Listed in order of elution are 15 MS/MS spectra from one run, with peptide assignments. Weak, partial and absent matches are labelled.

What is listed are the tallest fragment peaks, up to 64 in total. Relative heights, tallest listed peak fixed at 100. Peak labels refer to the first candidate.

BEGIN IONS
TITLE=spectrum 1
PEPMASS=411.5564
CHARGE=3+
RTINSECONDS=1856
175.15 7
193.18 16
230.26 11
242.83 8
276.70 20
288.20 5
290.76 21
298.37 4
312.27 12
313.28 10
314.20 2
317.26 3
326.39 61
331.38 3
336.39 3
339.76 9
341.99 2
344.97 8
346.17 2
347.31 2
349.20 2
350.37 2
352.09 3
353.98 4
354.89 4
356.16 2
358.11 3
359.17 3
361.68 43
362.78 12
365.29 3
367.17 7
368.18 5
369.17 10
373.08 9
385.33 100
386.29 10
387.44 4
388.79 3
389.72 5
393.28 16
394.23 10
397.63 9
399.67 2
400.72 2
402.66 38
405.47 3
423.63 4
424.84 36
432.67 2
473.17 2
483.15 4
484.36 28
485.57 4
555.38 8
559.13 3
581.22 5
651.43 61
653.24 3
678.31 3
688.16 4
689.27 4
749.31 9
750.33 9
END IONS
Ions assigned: 175.15: y1, 288.20: y2, 385.33: y3, 193.18: y3 2+, 484.36: y4, 555.38: y5, 317.26: b1, 581.22: b3, 678.31: b4, 339.76: b4 2+, 749.31: b5, 424.84: b6 2+, 290.76: b4-H3PO4 2+, 651.43: b5-H3PO4, 326.39: b5-H3PO4 2+
First choice: [TMT6plex]-SPS[Phospho]PAVPLR
Confidence: 0.65
Alternative assignments: [TMT6plex]-S[Phospho]PSPAVPLR 0.35
The site of the modification is ambiguous.
Protein: Nuclear factor related to kappa-B-binding protein (NFRKB, Q6P4R8)

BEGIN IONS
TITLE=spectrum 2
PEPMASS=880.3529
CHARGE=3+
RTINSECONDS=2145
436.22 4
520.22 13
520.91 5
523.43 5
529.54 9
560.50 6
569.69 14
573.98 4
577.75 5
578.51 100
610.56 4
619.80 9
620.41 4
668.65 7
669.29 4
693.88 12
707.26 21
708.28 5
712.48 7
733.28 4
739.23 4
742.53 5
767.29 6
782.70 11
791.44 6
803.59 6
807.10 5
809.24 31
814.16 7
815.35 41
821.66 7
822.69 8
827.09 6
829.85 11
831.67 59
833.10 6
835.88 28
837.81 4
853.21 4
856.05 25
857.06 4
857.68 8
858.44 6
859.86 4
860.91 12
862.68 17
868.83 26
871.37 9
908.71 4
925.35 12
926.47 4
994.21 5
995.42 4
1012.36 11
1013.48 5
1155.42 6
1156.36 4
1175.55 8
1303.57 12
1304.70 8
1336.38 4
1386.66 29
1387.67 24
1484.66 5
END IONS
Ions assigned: 436.22: y4, 707.26: y7, 1155.42: y11, 578.51: y11 2+, 1336.38: y12, 668.65: y12 2+, 814.16: y14 2+, 857.68: y15 2+, 739.23: b5, 925.35: b6, 1012.36: b7, 1175.55: b8, 1303.57: b9, 1484.66: b10, 619.80: y12-H3PO4 2+, 809.24: y15-H3PO4 2+, 1386.66: b10-H3PO4, 693.88: b10-H3PO4 2+, 529.54: y10 2+ or y11-H3PO4 2+, 569.69: y11-NH3 2+ or y11-H2O 2+, 782.70: b11-H2O 2+ or b11-NH3 2+, 708.28: y7 isotope, 926.47: b6 isotope, 1013.48: b7 isotope, 1156.36: y11 isotope, 1304.70: b9 isotope, 1387.67: b10-H3PO4 isotope
First choice: [TMT6plex]-GSDYSWSYQT[Phospho]PPSS[Phospho]PSSSSSR
Confidence: 0.85
Alternative assignments: [TMT6plex]-GSDYSWSYQT[Phospho]PPS[Phospho]SPSSSSSR 0.05
The site of the modification is ambiguous.
PTMs: a TMT 6/10/11-plex tag on the N-terminus, phosphorylation on T10 and phosphorylation on S14
Explained intensity: 50%
Protein: Protein MTSS 2 (MTSS2, Q765P7)

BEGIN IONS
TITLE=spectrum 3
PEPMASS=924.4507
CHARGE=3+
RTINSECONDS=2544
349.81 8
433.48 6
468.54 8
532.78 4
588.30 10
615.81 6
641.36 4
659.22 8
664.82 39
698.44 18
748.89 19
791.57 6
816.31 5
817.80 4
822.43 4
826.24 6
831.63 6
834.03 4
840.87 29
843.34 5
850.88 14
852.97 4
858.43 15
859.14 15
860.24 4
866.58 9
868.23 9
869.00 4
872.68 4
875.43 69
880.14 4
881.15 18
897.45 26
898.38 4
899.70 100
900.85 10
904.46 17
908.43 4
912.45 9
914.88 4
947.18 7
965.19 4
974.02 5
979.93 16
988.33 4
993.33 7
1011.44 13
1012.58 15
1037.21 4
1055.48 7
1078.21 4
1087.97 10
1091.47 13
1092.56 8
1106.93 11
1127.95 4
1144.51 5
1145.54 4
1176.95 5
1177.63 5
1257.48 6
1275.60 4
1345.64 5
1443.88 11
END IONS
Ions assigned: 698.44: y4, 349.81: y4 2+, 866.58: y6, 532.78: y8 2+, 664.82: y10 2+, 748.89: y12 2+, 881.15: y14 2+, 965.19: y16 2+, 1127.95: y20 2+, 588.30: b4, 843.34: b7, 1011.44: b9, 1275.60: b11, 615.81: y10-H3PO4 2+, 1177.63: b11-H3PO4, 1345.64: b13-H3PO4, 904.46: b17-H3PO4 2+, 912.45: a8
First choice: [TMT6plex]-ESAAPASPAPS[Phospho]PAPS[Phospho]PTPAPPQK[TMT6plex]
Confidence: 0.40
Alternative assignments: [TMT6plex]-ESAAPASPAPS[Phospho]PAPSPT[Phospho]PAPPQK[TMT6plex] 0.25; [TMT6plex]-ESAAPAS[Phospho]PAPSPAPS[Phospho]PTPAPPQK[TMT6plex] 0.10; [TMT6plex]-ESAAPAS[Phospho]PAPSPAPSPT[Phospho]PAPPQK[TMT6plex] 0.10
The site of the modification is ambiguous.
Protein: MAP7 domain-containing protein 1 (MAP7D1, Q3KQU3)

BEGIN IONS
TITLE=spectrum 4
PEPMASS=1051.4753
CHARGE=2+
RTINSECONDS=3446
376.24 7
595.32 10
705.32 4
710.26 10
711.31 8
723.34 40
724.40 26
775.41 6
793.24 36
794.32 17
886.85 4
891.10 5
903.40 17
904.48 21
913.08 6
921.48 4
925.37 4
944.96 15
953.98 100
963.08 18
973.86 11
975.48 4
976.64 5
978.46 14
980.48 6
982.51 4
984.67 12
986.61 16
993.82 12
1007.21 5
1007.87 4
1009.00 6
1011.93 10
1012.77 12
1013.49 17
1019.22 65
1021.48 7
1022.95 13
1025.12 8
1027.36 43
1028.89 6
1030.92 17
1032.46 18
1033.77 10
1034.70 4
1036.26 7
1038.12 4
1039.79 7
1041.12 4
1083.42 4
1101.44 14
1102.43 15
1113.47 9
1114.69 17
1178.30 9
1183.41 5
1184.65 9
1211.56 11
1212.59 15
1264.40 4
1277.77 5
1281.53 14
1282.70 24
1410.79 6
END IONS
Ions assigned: 376.24: y1, 723.34: y4, 904.48: y5, 1114.69: y7, 1211.56: y8, 595.32: b3, 710.26: b4, 1101.44: b7, 903.40: y6-H3PO4, 1113.47: y8-H3PO4, 793.24: b5-H3PO4, 1083.42: b7-H2O, 1281.53: b9-H3PO4, 794.32: b5-H3PO4 isotope
First choice: [TMT6plex]-YSDDT[Phospho]PLPT[Phospho]PSYK[TMT6plex]
Confidence: 0.95
Alternative assignments: nothing close
PTMs: a TMT 6/10/11-plex tag on the N-terminus, phosphorylation on T5, phosphorylation on T9 and a TMT 6/10/11-plex tag on K13
Explained intensity: 26%
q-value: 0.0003
Protein: Pre-mRNA-splicing factor ATP-dependent RNA helicase PRP16 (DHX38, Q92620)

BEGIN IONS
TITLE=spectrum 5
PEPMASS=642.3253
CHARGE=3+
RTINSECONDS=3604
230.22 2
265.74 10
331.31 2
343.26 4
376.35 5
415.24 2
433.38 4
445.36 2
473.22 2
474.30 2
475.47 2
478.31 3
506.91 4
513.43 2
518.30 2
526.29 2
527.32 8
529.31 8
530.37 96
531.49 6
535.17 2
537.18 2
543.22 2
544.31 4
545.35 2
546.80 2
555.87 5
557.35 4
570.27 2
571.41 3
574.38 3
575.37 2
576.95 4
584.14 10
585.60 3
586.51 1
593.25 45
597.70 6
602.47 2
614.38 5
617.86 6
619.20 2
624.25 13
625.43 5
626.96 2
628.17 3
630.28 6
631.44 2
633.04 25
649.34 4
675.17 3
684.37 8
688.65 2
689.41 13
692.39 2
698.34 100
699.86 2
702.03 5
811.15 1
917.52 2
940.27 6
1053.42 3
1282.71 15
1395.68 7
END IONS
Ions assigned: 376.35: y1, 433.38: y2, 530.37: y3, 265.74: y3 2+, 331.31: b1, 1053.42: b7, 527.32: b7 2+, 555.87: b8 2+, 584.14: b9 2+, 1282.71: b10, 1395.68: b11, 698.34: b11 2+, 513.43: y3-NH3, 478.31: b7-H3PO4 2+, 506.91: b8-H3PO4 2+, 546.80: b8-H2O 2+, 593.25: b10-H3PO4 2+, 633.04: b10-H2O 2+, 649.34: b11-H3PO4 2+, 689.41: b11-H2O 2+, 531.49: y3 isotope
First choice: [TMT6plex]-TPS[Phospho]SEELGGDIPGK[TMT6plex]
Confidence: 0.45
Alternative assignments: [TMT6plex]-TPSS[Phospho]EELGGDIPGK[TMT6plex] 0.40; [TMT6plex]-T[Phospho]PSSEELGGDIPGK[TMT6plex] 0.15
The site of the modification is ambiguous.
Protein: 1-phosphatidylinositol 4,5-bisphosphate phosphodiesterase beta-1 (PLCB1, Q9NQ66)

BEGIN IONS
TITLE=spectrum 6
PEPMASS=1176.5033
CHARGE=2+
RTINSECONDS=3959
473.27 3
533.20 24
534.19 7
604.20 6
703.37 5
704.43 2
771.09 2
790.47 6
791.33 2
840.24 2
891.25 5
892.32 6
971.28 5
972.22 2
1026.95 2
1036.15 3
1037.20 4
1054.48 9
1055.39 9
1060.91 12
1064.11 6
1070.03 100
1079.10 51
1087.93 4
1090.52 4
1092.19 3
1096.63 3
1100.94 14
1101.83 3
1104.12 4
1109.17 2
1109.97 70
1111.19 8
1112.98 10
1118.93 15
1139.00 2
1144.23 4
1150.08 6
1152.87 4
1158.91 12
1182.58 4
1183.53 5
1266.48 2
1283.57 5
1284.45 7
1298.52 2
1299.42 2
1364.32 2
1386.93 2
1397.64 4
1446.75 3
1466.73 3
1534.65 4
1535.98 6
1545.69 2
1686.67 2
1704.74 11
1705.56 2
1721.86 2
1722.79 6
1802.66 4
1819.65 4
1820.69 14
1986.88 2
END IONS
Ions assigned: 533.20: y5, 703.37: y7, 790.47: y8, 1054.48: y10, 1182.58: y12, 1283.57: y13, 1298.52: b10, 1819.65: b15, 1266.48: y13-NH3, 1466.73: y15-NH3, 473.27: b3-H3PO4, 604.20: b4-H3PO4, 771.09: b5-H3PO4, 971.28: b7-H3PO4, 1721.86: b15-H3PO4, 1534.65: a12, 534.19: y5 isotope, 704.43: y7 isotope, 791.33: y8 isotope, 972.22: b7-H3PO4 isotope, 1299.42: b10 isotope
First choice: [TMT6plex]-S[Phospho]SSMS[Phospho]SLTGAYTSGIPSSSR
Confidence: 0.25
Alternative assignments: [TMT6plex]-SSS[Phospho]MS[Phospho]SLTGAYTSGIPSSSR 0.25; [TMT6plex]-SS[Phospho]SMS[Phospho]SLTGAYTSGIPSSSR 0.20; [TMT6plex]-SSS[Phospho]MSS[Phospho]LTGAYTSGIPSSSR 0.05
The site of the modification is ambiguous.

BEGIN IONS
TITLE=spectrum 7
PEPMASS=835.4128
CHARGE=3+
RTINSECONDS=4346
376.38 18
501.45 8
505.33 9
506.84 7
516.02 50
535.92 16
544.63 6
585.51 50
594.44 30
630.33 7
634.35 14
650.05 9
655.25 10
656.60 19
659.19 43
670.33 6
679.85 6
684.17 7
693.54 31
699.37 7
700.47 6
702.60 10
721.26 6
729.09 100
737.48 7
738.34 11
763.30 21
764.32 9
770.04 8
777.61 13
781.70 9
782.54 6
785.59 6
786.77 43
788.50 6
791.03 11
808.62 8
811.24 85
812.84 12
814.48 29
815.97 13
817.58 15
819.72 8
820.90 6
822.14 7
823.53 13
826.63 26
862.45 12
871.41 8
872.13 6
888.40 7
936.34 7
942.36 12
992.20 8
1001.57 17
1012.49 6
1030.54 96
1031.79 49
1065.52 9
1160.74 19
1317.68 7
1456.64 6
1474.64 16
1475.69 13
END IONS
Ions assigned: 376.38: y1, 505.33: y2, 634.35: y3, 763.30: y4, 862.45: y5, 1030.54: y7, 516.02: y7 2+, 1317.68: y10, 684.17: b4, 1001.57: b7, 594.44: b9 2+, 702.60: b11 2+, 1474.64: b12, 786.77: b13 2+, 871.41: b15 2+, 1012.49: y7-H2O, 699.37: b5-H3PO4, 693.54: b11-H2O 2+, 1456.64: b12-H2O, 729.09: b12-H2O 2+, 737.48: b13-H3PO4 2+, 777.61: b13-H2O 2+, 812.84: b14-H2O 2+, 585.51: b9-H2O 2+ or b3, 659.19: y10 2+ or b10 2+, 764.32: y4 isotope, 1475.69: b12 isotope
First choice: [TMT6plex]-TS[Phospho]SVLGM[Oxidation]SVESAPAVEEEK[TMT6plex]
Confidence: 0.50
Alternative assignments: [TMT6plex]-TSS[Phospho]VLGM[Oxidation]SVESAPAVEEEK[TMT6plex] 0.40
The site of the modification is ambiguous.
Protein: TP53-binding protein 1 (TP53BP1, Q12888)

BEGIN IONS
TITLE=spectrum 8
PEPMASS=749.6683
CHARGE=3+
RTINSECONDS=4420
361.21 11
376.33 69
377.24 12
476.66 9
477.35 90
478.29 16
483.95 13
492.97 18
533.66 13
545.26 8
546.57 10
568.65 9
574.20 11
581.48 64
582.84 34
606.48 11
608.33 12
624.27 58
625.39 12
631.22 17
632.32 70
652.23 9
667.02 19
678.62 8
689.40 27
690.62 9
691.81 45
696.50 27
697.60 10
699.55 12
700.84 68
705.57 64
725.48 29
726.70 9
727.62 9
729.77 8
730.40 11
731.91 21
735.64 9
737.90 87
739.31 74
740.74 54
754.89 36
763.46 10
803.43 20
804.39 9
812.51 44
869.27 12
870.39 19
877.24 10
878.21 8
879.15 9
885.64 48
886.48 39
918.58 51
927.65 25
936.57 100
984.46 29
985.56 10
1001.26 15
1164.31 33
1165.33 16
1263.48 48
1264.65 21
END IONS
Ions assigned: 376.33: y1, 477.35: y2, 624.27: y3, 739.31: y4, 870.39: y5, 984.46: y6, 545.26: b3, 1001.26: b7, 1164.31: b8, 582.84: b8 2+, 1263.48: b9, 632.32: b9 2+, 689.40: b10 2+, 754.89: b11 2+, 812.51: b12 2+, 885.64: b13 2+, 936.57: b14 2+, 763.46: b12-H3PO4 2+, 377.24: y1 isotope, 478.29: y2 isotope, 625.39: y3 isotope, 985.56: y6 isotope, 1165.33: b8 isotope, 1264.65: b9 isotope
First choice: [TMT6plex]-EADS[Phospho]SSDYVNMDFTK[TMT6plex]
Confidence: 0.55
Alternative assignments: [TMT6plex]-EADSS[Phospho]SDYVNMDFTK[TMT6plex] 0.25; [TMT6plex]-EADSSS[Phospho]DYVNMDFTK[TMT6plex] 0.15
The site of the modification is ambiguous.
Protein: Insulin receptor substrate 4 (IRS4, O14654)

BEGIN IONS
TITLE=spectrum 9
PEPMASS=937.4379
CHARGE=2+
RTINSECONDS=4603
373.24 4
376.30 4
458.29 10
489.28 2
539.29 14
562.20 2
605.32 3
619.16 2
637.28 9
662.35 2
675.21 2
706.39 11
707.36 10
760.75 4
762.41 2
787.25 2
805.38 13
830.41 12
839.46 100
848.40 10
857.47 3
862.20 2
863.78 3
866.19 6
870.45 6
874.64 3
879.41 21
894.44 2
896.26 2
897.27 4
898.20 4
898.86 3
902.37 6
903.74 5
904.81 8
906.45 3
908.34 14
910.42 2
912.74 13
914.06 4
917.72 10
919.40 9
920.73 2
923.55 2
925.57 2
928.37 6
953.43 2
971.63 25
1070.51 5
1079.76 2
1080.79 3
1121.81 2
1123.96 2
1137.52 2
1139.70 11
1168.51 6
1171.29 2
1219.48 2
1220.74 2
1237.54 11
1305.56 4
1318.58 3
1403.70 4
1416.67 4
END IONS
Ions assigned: 373.24: y3, 637.28: y5, 805.38: y7, 1168.51: y10, 1416.67: y12, 458.29: b2, 605.32: b3, 706.39: b4, 1237.54: b9, 539.29: y5-H3PO4, 1070.51: y10-H3PO4, 1318.58: y12-H3PO4, 971.63: b7-H3PO4, 1139.70: b9-H3PO4, 1403.70: b11-H3PO4
First choice: [TMT6plex]-IDFTPVS[Phospho]PAPS[Phospho]PTR
Confidence: 0.98
Alternative assignments: nothing close
PTMs: a TMT 6/10/11-plex tag on the N-terminus, phosphorylation on S7 and phosphorylation on S11
Explained intensity: 29%
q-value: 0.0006
Protein: PABIR family member 2 (PABIR2, Q7Z309)

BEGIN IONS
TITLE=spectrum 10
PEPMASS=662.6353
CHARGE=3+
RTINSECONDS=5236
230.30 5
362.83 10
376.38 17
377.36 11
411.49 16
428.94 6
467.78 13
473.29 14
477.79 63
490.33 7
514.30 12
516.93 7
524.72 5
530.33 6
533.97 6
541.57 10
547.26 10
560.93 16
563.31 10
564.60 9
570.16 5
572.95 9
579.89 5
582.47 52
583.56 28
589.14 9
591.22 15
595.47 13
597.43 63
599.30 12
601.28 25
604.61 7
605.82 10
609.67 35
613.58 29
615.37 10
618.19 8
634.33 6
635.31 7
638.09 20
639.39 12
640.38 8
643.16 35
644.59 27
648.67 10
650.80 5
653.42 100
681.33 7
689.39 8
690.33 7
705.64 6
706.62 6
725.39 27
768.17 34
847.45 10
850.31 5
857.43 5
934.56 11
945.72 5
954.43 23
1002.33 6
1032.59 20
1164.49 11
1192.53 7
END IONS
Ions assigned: 601.28: y5, 768.17: y6, 954.43: y7, 477.79: y7 2+, 1164.49: y9, 725.39: b4, 1032.59: b7, 516.93: b7 2+, 609.67: b8 2+, 428.94: y7-H3PO4 2+, 533.97: y9-H3PO4 2+, 514.30: b3-H3PO4, 934.56: b7-H3PO4, 467.78: b7-H3PO4 2+, 560.93: b8-H3PO4 2+, 644.59: b9-H3PO4 2+, 857.43: b13-H3PO4 2+, 582.47: y10-H3PO4 2+ or y9 2+
First choice: [TMT6plex]-NTS[Phospho]LPPLWS[Phospho]PEAER
Confidence: 0.65
Alternative assignments: [TMT6plex]-NT[Phospho]SLPPLWS[Phospho]PEAER 0.35
The site of the modification is ambiguous.
Protein: Nuclear pore complex protein Nup153 (NUP153, P49790)

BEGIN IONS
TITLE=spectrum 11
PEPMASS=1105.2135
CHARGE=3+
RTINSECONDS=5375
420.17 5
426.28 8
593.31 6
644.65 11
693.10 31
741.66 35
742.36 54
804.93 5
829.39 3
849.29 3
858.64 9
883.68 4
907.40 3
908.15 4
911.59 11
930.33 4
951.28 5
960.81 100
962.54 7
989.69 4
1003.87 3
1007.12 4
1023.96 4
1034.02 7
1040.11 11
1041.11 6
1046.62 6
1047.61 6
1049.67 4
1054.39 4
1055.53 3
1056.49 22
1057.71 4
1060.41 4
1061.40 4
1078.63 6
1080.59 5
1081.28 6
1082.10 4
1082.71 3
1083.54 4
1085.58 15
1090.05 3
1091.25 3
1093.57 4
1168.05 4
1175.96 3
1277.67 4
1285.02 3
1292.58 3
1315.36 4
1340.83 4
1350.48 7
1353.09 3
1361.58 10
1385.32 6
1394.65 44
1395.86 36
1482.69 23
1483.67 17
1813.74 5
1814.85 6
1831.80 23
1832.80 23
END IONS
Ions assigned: 426.28: y4, 593.31: y5, 1482.69: y13, 741.66: y13 2+, 883.68: y16 2+, 960.81: y18 2+, 930.33: b7, 1394.65: b11, 1831.80: b16, 1361.58: b24 2+, 1093.57: y10-H3PO4, 911.59: y18-H3PO4 2+, 1277.67: b10-H2O, 907.40: b16-H2O 2+, 644.65: y12-H3PO4 2+ or y11 2+, 693.10: y13-H3PO4 2+ or y12 2+, 1483.67: y13 isotope, 1832.80: b16 isotope
First choice: [TMT6plex]-AVTTVTQST[Phospho]PVPGPSVPPPEELQVS[Phospho]PGPR
Confidence: 0.40
Alternative assignments: [TMT6plex]-AVTTVTQS[Phospho]TPVPGPSVPPPEELQVS[Phospho]PGPR 0.30; [TMT6plex]-AVTT[Phospho]VTQSTPVPGPSVPPPEELQVS[Phospho]PGPR 0.05; [TMT6plex]-AVTTVT[Phospho]QSTPVPGPSVPPPEELQVS[Phospho]PGPR 0.05
The site of the modification is ambiguous.

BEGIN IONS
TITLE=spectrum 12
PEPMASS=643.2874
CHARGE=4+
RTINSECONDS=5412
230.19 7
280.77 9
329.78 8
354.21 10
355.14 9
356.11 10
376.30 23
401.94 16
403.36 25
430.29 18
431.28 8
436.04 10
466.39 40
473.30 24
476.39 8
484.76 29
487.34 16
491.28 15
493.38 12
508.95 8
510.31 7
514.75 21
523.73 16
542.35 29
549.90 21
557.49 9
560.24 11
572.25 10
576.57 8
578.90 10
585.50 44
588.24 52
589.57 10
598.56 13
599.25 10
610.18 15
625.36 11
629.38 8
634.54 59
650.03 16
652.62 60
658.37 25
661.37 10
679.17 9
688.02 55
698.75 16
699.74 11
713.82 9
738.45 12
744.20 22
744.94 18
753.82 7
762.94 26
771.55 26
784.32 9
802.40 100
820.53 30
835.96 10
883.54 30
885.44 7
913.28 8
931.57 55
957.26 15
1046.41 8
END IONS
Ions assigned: 376.30: y1, 491.28: y2, 658.37: y3, 329.78: y3 2+, 403.36: y4 2+, 484.76: y5 2+, 542.35: y6 2+, 634.54: y8 2+, 762.94: y10 2+, 820.53: y11 2+, 430.29: b2, 487.34: b3, 802.40: b5, 931.57: b6, 466.39: b6 2+, 588.24: b8 2+, 652.62: b9 2+, 688.02: b10 2+, 883.54: b13 2+, 957.26: b14 2+, 473.30: y2-H2O, 585.50: y8-H3PO4 2+, 650.03: y9-H3PO4 2+, 753.82: y10-H2O 2+, 771.55: y11-H3PO4 2+, 835.96: y12-H3PO4 2+, 578.90: b8-H2O 2+
First choice: [TMT6plex]-AEGEWEDQEALDYFS[Phospho]DK[TMT6plex]
Confidence: 0.99
Alternative assignments: nothing close
PTMs: a TMT 6/10/11-plex tag on the N-terminus, phosphorylation on S15 and a TMT 6/10/11-plex tag on K17
Explained intensity: 67%
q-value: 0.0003
Protein: Bcl-2-associated transcription factor 1 (BCLAF1, Q9NYF8)

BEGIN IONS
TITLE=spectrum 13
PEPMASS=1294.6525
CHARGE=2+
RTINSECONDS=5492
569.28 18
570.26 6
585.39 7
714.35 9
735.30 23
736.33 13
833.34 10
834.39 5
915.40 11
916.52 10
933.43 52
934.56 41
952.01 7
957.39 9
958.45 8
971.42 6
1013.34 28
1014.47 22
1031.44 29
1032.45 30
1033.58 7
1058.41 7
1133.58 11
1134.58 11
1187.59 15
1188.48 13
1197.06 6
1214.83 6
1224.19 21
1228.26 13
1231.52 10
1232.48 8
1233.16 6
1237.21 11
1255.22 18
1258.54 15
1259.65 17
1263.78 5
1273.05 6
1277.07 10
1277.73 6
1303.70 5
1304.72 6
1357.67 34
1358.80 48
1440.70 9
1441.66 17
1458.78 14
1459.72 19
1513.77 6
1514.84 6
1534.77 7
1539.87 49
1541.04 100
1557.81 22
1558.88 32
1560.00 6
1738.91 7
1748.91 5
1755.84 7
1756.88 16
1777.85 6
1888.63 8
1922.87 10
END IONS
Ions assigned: 569.28: y5, 736.33: y6, 833.34: y7, 1031.44: y9, 1231.52: y11, 585.39: b3, 714.35: b4, 957.39: b6, 1187.59: b8, 1258.54: b9, 1357.67: b10, 1458.78: b11, 1557.81: b12, 1755.84: b14, 735.30: y7-H3PO4, 933.43: y9-H3PO4, 1032.45: y10-H3PO4, 1133.58: y11-H3PO4, 1303.70: y13-H3PO4, 1513.77: y14-NH3, 1440.70: b11-H2O, 1441.66: b11-NH3, 1539.87: b12-H2O, 1738.91: b14-NH3, 570.26: y5 isotope, 834.39: y7 isotope, 1033.58: y10-H3PO4 isotope, 1188.48: b8 isotope, 1232.48: y11 isotope, 1514.84: y14-NH3 isotope
First choice: [TMT6plex]-LLEENETEAVTVPTPS[Phospho]PTPVR
Confidence: 0.90
Alternative assignments: [TMT6plex]-LLEENETEAVTVPTPSPT[Phospho]PVR 0.10
The site of the modification is ambiguous.
PTMs: a TMT 6/10/11-plex tag on the N-terminus and phosphorylation on S16
Explained intensity: 46%
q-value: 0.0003
Protein: BAR/IMD domain-containing adapter protein 2-like 1 (BAIAP2L1, Q9UHR4)

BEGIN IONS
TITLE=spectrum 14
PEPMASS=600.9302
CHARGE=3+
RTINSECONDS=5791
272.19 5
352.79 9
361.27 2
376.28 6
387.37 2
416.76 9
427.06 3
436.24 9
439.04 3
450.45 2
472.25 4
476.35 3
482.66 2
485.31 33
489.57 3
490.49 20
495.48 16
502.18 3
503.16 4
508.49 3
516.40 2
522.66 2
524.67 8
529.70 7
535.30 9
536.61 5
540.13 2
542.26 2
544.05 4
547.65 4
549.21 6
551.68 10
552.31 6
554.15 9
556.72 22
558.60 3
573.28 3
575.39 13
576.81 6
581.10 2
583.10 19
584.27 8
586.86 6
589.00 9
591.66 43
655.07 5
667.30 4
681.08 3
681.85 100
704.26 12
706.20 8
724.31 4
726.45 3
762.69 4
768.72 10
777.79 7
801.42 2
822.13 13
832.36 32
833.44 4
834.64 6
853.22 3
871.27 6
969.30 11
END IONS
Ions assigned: 272.19: y2, 439.04: y3, 554.15: y4, 822.13: y6, 969.30: y7, 485.31: y7 2+, 549.21: y8 2+, 704.26: b4, 352.79: b4 2+, 832.36: b5, 490.49: b6 2+, 681.85: b9 2+, 871.27: y7-H3PO4, 436.24: y7-H3PO4 2+, 556.72: y9-H3PO4 2+, 573.28: b3-H2O, 524.67: b7-H3PO4 2+, 575.39: b8-H3PO4 2+, 833.44: b5 isotope
First choice: [TMT6plex]-VFDLQFS[Phospho]TDS[Phospho]PR
Confidence: 0.85
Alternative assignments: [TMT6plex]-VFDLQFST[Phospho]DS[Phospho]PR 0.10
The site of the modification is ambiguous.
PTMs: a TMT 6/10/11-plex tag on the N-terminus, phosphorylation on S7 and phosphorylation on S10
Explained intensity: 54%
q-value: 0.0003
Protein: Condensin complex subunit 2 (NCAPH, Q15003)

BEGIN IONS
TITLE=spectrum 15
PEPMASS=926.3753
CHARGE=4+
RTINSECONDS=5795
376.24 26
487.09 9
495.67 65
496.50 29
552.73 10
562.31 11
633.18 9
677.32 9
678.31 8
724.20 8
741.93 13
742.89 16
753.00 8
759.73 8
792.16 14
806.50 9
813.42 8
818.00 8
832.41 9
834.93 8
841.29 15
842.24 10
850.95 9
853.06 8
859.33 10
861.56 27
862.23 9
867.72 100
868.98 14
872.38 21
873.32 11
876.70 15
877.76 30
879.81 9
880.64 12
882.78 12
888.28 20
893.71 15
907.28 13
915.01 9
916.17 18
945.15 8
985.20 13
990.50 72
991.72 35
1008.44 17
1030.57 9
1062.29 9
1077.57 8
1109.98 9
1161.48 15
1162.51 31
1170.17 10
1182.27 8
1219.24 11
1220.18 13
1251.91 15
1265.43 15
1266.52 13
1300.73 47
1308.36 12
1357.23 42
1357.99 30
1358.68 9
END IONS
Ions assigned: 376.24: y1, 562.31: y2, 677.32: y3, 806.50: y4, 990.50: y6, 495.67: y6 2+, 813.42: y11 2+, 877.76: y12 2+, 1265.43: b8, 1161.48: b16 2+, 1300.73: b18 2+, 1357.23: b19 2+, 861.56: b12-H3PO4 2+, 1030.57: b14-H2O 2+, 1170.17: b17-H3PO4 2+, 1219.24: b17 2+ or y17 2+
First choice: [TMT6plex]-Y[Phospho]FDTNSEVEEES[Phospho]EEDEDYIPSEDWK[TMT6plex]
Confidence: 0.25
Alternative assignments: [TMT6plex]-YFDTNS[Phospho]EVEEES[Phospho]EEDEDYIPSEDWK[TMT6plex] 0.20; [TMT6plex]-YFDT[Phospho]NS[Phospho]EVEEESEEDEDYIPSEDWK[TMT6plex] 0.20; [TMT6plex]-Y[Phospho]FDTNS[Phospho]EVEEESEEDEDYIPSEDWK[TMT6plex] 0.15
The site of the modification is ambiguous.

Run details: The origin of the sample is Homo sapiens. Sample details: strain: HEK293T; material: cells; extract: phosphopeptide enrichment (Fe-NTA); fraction: 4. Digestion was done with trypsin. Recorded with CID fragmentation (instrument: Orbitrap Fusion Lumos). Expect fragment mass errors of up to 0.5 m/z.